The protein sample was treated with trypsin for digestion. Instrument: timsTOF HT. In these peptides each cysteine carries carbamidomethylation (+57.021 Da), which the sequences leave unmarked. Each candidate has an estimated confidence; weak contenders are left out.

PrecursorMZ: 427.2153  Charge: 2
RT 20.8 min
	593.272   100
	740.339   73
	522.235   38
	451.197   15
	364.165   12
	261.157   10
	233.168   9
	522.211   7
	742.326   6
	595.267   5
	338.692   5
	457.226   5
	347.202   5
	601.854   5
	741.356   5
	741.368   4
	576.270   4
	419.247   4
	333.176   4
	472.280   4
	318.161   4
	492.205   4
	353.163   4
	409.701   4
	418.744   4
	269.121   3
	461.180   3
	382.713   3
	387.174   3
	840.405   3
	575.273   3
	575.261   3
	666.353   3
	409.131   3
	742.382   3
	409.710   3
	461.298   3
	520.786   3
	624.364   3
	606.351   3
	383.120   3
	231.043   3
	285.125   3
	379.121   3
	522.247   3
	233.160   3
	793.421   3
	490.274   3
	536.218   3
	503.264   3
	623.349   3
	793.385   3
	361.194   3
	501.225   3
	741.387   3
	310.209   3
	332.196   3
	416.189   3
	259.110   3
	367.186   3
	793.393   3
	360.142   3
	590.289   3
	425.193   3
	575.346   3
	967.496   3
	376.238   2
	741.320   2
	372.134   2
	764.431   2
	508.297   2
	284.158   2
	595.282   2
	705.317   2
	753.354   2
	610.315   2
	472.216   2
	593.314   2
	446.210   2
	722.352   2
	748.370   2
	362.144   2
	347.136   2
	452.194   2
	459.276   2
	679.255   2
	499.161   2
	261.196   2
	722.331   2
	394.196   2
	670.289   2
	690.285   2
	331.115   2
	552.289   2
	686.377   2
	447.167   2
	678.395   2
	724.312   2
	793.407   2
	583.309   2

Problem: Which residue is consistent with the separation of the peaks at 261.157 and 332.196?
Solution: For a gap of 71.039, the match is alanine (A), with residue mass 71.037.

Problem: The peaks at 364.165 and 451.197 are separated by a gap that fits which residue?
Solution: The observed gap, 87.032, agrees with the residue mass of serine (S), 87.032.

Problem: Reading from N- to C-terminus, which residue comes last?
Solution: Lysine [K].

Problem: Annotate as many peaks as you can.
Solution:
m/z 233.168: a2
m/z 261.157: b2
m/z 332.196: b3
m/z 347.136: y3-NH3
m/z 364.165: y3
m/z 451.197: y4
m/z 522.235: y5
m/z 575.261: y6-H2O
m/z 593.272: y6
m/z 722.331: y7-H2O
m/z 740.339: y7

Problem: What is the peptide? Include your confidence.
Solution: IFAASCGK, 0.99

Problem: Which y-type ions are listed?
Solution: y3, y4, y5, y6 and y7.

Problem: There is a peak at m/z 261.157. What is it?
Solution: At m/z 261.157: b2, corresponding to the first 2 residues (IF), charge 1+.

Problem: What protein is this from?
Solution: Roadblock/LAMTOR2 domain-containing protein (NEF87_004545, A0ABY6HXW6), residues 86 to 93.

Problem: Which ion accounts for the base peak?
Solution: The peak at m/z 593.272 comes from y6, that is, the last 6 residues (AASCGK), charge 1+.